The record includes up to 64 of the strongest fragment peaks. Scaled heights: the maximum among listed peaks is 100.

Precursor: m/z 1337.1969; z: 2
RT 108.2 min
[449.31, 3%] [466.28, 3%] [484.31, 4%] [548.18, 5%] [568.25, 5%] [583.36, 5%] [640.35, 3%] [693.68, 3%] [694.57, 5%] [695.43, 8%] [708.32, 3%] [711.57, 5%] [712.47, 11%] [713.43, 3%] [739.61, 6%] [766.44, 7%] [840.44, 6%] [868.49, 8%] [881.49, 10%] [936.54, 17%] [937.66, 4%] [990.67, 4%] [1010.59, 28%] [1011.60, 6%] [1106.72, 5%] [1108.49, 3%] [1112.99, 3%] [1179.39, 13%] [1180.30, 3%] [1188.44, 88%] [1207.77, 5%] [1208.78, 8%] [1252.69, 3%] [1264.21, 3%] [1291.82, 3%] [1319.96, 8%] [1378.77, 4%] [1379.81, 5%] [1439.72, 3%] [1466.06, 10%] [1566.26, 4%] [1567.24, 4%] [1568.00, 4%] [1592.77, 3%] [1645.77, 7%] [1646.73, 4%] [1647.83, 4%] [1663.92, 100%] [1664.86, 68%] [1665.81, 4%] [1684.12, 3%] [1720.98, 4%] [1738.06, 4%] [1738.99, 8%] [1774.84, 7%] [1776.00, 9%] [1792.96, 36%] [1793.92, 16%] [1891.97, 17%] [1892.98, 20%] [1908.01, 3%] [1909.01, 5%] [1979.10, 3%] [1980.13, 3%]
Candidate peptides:
1) [Carbamidomethyl]-IKPGDTIVEPTSGNTGIGLAFVC[Carbamidomethyl]AAK (prob. 35%)
2) IK[Carbamidomethyl]PGDTIVEPTSGNTGIGLAFVC[Carbamidomethyl]AAK (prob. 30%)
Measured neutral mass: 2672.379 Da
Fragment matches for the first candidate: 449.31 [y4]; 695.43 [y6]; 766.44 [y7]; 936.54 [y9]; 1106.72 [y11]; 1207.77 [y12]; 1378.77 [y14]; 1663.92 [y17]; 1792.96 [y18]; 1891.97 [y19]; 1188.44 [y24++]; 568.25 [b5]; 881.49 [b8]; 1010.59 [b9]; 1208.78 [b11]; 1738.06 [b17]; 1908.01 [b19]; 1979.10 [b20]; 1264.21 [b25++]; 1774.84 [y18-H2O]; 1776.00 [y18-NH3]; 1179.39 [y24-H2O++]; 1720.98 [b17-NH3]; 937.66 [y9 13C]; 1011.60 [b9 13C]; 1379.81 [y14 13C]; 1664.86 [y17 13C]; 1793.92 [y18 13C]; 1892.98 [y19 13C]; 1980.13 [b20 13C]

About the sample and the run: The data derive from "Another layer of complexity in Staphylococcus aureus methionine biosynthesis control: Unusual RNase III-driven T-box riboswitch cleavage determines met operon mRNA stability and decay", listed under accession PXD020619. Sample source (organism): Staphylococcus aureus subsp. aureus str. Newman. Recorded for this sample: strain: Newman; material: cells; medium: chemically defined medium without methionine; treatment: methionine addition after methionine deprivation; dose: 10 mM methionine; time: 240 min after methionine addition; method: Orbitrap Elite, label-free. The proteins had been digested by trypsin. Spectra were acquired by CID fragmentation. MS2 resolution: low (0.5 m/z tolerance).